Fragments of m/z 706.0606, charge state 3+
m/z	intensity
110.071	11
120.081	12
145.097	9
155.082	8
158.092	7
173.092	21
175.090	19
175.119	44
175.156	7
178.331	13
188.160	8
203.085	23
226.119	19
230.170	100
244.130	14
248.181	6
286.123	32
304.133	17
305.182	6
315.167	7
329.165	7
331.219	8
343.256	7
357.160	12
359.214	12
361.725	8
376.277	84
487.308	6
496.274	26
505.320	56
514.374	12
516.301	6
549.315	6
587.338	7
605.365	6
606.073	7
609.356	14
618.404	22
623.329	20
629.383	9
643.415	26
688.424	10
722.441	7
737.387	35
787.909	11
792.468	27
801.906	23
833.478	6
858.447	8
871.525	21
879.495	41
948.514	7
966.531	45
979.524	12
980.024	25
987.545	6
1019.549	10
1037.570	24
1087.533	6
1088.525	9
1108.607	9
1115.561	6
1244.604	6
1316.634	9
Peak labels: {"175.119": "y1", "514.374": "y4", "643.415": "y5", "871.525": "y7", "879.495": "y15++", "359.214": "b1", "496.274": "b2", "609.356": "b3", "305.182": "b3++", "722.441": "b4", "361.725": "b4++", "623.329": "b9++", "737.387": "b11++", "801.906": "b12++", "858.447": "b13++", "158.092": "y1-NH3", "331.219": "a1", "110.071": "H immonium", "230.170": "whole tag"}
Leading candidate: [TMT6plex]-EHLLMALADLDELLIR with a sodium ion in place of a proton (+21.982 Da) (unlocalised) [fairly high]

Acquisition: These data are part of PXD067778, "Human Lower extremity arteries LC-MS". The sample derives from Homo sapiens. Sample conditions: material: lower extremity artery. The enzyme used for digestion was trypsin. Mass spectrometer: TripleTOF 5600. Fragmentation method: HCD.